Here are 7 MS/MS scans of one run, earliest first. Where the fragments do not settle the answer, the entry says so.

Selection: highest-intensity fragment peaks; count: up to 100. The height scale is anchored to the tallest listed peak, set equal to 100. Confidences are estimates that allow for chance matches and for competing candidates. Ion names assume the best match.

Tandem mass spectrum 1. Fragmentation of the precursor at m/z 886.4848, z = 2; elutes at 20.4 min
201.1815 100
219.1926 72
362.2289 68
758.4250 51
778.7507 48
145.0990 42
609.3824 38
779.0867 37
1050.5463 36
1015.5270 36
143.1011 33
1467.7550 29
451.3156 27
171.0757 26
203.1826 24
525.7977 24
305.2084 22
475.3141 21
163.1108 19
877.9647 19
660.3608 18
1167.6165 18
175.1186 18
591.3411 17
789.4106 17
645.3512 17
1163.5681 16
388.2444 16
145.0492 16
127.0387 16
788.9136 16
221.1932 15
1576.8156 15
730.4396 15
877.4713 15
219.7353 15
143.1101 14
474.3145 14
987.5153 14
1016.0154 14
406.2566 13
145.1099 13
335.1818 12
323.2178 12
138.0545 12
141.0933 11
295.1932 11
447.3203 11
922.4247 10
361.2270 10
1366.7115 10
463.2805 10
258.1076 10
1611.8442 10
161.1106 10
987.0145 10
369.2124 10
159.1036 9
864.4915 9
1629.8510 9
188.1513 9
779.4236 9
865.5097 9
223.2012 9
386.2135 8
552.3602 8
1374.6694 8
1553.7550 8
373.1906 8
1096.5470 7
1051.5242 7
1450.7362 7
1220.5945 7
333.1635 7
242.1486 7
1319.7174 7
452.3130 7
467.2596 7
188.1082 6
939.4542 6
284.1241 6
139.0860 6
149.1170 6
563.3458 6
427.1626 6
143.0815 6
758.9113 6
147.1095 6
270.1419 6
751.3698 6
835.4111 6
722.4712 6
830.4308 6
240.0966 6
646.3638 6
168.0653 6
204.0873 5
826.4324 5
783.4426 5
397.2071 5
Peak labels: 451.3156 y1; 552.3602 y2; 609.3824 y3; 722.4712 y4; 1366.7115 y10; 406.2566 b1; 463.2805 b2; 591.3411 b3; 751.3698 b4; 922.4247 b6; 1163.5681 b8; 1220.5945 b9; 563.3458 a3; 877.4713 precursor-H2O^2+; 877.9647 precursor-NH3^2+; 305.2084 intact tag
Rank 1: (+304.21)-TGQC(+57.02)GNQIGTK(+304.21)
Reliability: 90%
Modified residues: an iTRAQ 8-plex tag on the N-terminus, carbamidomethylation on C4 and an iTRAQ 8-plex tag on K11; Explained intensity: 15%; Peptide ends: one end was not made by the enzyme

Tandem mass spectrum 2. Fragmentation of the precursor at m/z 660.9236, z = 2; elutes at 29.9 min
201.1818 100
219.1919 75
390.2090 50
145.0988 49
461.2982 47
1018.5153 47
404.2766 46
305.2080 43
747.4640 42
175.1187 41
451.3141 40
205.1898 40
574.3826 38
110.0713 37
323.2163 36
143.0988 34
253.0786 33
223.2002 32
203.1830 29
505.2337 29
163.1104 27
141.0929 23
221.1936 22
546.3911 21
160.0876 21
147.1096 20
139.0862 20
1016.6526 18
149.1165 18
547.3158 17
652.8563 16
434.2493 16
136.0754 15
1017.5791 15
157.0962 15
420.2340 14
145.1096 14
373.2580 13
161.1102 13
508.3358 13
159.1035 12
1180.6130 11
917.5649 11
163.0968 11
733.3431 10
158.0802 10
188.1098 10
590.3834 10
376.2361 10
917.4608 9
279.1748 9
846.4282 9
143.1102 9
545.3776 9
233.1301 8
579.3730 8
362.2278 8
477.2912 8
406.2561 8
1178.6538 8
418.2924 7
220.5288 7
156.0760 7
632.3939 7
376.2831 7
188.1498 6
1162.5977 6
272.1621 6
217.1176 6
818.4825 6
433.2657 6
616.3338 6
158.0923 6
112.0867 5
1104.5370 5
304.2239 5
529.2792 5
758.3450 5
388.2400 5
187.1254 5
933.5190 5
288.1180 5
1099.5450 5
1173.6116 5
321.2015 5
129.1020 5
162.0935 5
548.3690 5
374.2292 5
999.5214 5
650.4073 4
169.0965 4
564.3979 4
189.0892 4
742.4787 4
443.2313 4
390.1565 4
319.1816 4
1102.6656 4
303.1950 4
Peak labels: 451.3141 y1; 508.3358 y2; 579.3730 y3; 650.4073 y4; 747.4640 y5; 917.5649 y7; 404.2766 b1; 461.2982 b2; 574.3826 b3; 742.4787 b5; 632.3939 y4-H2O; 376.2831 a1; 546.3911 a3; 305.2080 intact tag
Rank 1: (+304.21)-VGLPAAGK(+304.21)
Reliability: 99%
Modified residues: an iTRAQ 8-plex tag on the N-terminus and an iTRAQ 8-plex tag on K8; Explained intensity: 20%; Peptide ends: one end was not made by the enzyme

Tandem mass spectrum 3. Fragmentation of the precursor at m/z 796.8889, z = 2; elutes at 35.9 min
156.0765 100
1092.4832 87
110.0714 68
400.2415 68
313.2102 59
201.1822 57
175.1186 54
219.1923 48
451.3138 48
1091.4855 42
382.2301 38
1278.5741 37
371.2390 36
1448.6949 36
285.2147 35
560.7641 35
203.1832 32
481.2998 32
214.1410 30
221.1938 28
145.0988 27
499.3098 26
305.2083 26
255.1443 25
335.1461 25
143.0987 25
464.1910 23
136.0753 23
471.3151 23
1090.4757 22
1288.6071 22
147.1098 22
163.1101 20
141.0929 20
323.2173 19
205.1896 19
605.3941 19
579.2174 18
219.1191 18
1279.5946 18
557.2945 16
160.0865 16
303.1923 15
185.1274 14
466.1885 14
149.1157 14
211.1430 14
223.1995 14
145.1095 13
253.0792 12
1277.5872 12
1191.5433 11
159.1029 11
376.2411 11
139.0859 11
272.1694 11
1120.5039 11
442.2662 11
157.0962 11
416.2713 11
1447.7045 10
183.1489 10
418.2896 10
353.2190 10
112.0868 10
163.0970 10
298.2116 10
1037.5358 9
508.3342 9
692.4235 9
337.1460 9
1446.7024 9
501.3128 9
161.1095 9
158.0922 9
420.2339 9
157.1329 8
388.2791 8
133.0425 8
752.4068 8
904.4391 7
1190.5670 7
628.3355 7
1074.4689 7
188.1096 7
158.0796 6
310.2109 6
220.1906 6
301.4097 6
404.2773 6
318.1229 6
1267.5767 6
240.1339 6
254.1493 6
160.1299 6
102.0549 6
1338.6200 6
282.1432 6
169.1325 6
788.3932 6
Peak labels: 156.0765 y1; 255.1443 y2; 442.2662 b1; 557.2945 b2; 628.3355 b3; 904.4391 b5; 1120.5039 b7; 560.7641 b7^2+; 1267.5767 b8; 1338.6200 b9; 102.0549 imm(E); 110.0714 imm(H); 305.2083 intact tag
Rank 1: (+304.21)-HDAFETDFAVH
Reliability: 80%

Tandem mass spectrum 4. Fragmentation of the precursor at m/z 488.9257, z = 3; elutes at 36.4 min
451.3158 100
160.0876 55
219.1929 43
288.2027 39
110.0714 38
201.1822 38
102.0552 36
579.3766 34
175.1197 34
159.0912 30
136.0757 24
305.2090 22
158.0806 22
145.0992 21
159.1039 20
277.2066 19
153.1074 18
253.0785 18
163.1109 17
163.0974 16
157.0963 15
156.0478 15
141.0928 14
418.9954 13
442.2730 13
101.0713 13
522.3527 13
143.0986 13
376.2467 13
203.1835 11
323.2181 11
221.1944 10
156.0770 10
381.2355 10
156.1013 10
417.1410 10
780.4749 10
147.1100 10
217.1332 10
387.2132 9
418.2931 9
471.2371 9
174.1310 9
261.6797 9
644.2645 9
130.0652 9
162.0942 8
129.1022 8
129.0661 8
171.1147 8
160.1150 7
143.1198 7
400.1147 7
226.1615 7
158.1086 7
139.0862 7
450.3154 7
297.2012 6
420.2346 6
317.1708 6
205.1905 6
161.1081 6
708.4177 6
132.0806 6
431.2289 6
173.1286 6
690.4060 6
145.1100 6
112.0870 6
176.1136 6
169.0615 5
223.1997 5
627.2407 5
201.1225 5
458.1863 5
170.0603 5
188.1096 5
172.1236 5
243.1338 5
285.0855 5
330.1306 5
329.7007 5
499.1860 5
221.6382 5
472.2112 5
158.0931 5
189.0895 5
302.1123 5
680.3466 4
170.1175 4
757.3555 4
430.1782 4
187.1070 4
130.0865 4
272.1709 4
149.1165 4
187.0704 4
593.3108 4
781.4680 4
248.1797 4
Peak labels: 451.3158 y1; 226.1615 y1^2+; 522.3527 y2; 261.6797 y2^2+; 579.3766 y3; 708.4177 y4; 302.1123 b2; 417.1410 b3; 644.2645 b6; 757.3555 b7; 690.4060 y4-H2O; 102.0552 imm(E); 159.0912 imm(W); 305.2090 intact tag
Rank 1: WDDVAGLEGAK(+304.21)
Reliability: 99%
Modified residues: an iTRAQ 8-plex tag on K11; Explained intensity: 24%

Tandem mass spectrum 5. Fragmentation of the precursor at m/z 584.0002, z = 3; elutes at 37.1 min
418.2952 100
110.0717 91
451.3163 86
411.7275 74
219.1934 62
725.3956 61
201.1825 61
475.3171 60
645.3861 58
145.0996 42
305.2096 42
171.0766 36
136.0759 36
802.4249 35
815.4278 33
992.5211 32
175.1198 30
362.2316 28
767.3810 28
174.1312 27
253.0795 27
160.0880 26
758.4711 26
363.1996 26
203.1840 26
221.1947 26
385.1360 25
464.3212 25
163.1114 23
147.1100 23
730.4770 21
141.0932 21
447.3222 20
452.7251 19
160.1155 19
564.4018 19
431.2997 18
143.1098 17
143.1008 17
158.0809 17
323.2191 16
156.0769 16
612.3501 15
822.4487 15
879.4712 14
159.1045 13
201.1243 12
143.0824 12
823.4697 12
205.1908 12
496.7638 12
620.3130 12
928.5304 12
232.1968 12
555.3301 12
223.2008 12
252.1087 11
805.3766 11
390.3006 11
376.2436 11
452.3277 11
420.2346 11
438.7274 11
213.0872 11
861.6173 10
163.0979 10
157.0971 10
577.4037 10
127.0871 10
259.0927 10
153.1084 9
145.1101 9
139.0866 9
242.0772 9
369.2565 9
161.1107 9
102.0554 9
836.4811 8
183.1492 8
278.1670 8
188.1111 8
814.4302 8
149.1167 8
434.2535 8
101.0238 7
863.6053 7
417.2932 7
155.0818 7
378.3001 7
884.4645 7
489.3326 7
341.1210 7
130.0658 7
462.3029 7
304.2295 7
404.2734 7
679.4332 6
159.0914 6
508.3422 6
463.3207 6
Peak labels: 175.1198 y1; 555.3301 y5; 278.1670 y5^2+; 612.3501 y6; 725.3956 y7; 363.1996 y7^2+; 822.4487 y8; 411.7275 y8^2+; 879.4712 y9; 992.5211 y10; 496.7638 y10^2+; 362.2316 b1; 475.3171 b2; 645.3861 b4; 758.4711 b5; 928.5304 b7; 447.3222 a2; 730.4770 a5
Rank 1: (+304.21)-GLP(+15.99)GLP(+15.99)GPP(+15.99)GPP(+15.99)GLR
Reliability: 70%

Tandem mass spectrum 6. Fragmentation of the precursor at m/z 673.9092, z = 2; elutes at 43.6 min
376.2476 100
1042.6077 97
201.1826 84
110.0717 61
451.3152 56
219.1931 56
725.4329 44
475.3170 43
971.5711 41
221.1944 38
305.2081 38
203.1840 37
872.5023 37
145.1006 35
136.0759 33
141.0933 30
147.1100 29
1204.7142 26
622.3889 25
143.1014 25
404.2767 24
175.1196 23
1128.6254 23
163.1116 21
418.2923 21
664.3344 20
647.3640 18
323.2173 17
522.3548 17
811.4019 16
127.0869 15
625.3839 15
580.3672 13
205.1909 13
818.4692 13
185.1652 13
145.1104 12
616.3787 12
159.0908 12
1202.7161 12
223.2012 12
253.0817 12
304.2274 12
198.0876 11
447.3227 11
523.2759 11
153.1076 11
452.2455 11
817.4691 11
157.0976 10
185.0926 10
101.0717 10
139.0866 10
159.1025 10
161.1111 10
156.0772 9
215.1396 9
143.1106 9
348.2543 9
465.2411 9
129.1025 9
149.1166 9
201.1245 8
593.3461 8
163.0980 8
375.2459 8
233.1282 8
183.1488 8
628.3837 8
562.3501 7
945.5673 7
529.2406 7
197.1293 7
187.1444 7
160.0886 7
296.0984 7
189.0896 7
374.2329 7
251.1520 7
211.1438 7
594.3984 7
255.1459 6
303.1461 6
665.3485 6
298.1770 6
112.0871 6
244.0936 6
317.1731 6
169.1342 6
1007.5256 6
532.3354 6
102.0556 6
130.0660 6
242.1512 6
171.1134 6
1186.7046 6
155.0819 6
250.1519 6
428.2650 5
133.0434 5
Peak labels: 428.2650 y4; 628.3837 y6; 725.4329 y7; 872.5023 y8; 971.5711 y9; 376.2476 b1; 475.3170 b2; 622.3889 b3; 616.3787 b9^2+; 255.1459 y2-NH3; 348.2543 a1; 447.3227 a2; 594.3984 a3; 112.0871 imm(R-NH3)
Rank 1: (+304.21)-AVFPSIVGRP
Reliability: 99%
Modified residues: an iTRAQ 8-plex tag on the N-terminus; Explained intensity: 20%; Peptide ends: one end was not made by the enzyme

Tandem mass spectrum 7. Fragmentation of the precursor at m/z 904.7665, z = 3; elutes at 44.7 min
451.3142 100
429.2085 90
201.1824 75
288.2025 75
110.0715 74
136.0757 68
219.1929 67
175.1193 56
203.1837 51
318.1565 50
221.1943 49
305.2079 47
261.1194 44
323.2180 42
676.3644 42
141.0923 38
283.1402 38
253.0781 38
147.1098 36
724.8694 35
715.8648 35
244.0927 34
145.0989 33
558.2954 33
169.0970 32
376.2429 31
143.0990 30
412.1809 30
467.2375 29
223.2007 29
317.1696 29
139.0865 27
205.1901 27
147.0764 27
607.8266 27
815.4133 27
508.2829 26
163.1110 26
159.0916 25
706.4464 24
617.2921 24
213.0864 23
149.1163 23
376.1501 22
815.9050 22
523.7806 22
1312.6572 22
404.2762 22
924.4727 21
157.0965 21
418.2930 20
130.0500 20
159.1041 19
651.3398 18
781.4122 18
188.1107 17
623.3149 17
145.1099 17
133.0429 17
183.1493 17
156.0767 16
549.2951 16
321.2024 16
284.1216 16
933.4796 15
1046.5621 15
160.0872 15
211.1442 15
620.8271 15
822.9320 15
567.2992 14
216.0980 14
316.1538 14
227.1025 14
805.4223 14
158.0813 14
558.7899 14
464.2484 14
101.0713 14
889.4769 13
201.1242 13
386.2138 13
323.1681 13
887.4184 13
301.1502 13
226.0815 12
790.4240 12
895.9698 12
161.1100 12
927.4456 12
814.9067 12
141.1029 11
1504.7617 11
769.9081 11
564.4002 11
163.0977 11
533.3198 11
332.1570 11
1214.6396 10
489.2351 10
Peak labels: 147.0764 y1; 261.1194 y2; 332.1570 y3; 429.2085 y4; 376.2429 b1; 676.3644 b3; 805.4223 b4; 933.4796 b5; 467.2375 b5^2+; 1046.5621 b6; 523.7806 b6^2+; 567.2992 b7^2+; 724.8694 b10^2+; 781.4122 b11^2+; 924.4727 b14^2+; 130.0500 y1-NH3; 244.0927 y2-NH3; 412.1809 y4-NH3; 558.2954 b7-H2O^2+; 558.7899 b7-NH3^2+; 1214.6396 b8-H2O; 607.8266 b8-H2O^2+; 651.3398 b9-H2O^2+; 715.8648 b10-H2O^2+; 822.9320 b12-H2O^2+; 283.1402 PAN internal; 101.0713 imm(Q); 110.0715 imm(H); 133.0429 imm(C(cam)); 136.0757 imm(Y)
Rank 1: (+304.21)-AYHEQLSVSEITNAC(+57.02)FEPANQ
Reliability: 99%
Modified residues: an iTRAQ 8-plex tag on the N-terminus and carbamidomethylation on C15; Explained intensity: 33%; Peptide ends: one end was not made by the enzyme

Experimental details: Biological source: Penaeus vannamei. Digest: trypsin. These spectra were measured on Q Exactive HF.